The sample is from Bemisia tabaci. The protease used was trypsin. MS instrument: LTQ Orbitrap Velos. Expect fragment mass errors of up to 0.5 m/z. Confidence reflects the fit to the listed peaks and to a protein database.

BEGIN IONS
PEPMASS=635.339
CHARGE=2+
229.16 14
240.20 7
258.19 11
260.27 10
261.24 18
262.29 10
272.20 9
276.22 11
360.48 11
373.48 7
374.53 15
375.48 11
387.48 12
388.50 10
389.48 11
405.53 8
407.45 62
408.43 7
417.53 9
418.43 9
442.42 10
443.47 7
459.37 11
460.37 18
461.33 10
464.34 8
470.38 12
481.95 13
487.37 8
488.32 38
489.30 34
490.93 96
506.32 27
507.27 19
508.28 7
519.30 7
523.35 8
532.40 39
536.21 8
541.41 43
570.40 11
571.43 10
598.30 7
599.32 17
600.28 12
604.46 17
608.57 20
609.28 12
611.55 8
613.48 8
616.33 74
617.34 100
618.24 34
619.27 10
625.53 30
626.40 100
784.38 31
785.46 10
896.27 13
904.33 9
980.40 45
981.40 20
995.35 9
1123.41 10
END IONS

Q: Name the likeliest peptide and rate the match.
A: STTPVGTHDVKK
ID confidence: probable, 90%

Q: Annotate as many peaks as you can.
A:
y9(2+) 490.93
y9 980.40
y10(2+) 541.41
y7 784.38
y9+i 981.40
b9 896.27
y5-17 609.28
y2-17 258.19
y7+i 785.46
b11 1123.41
y8(2+) 442.42
b3-18 272.20
b10 995.35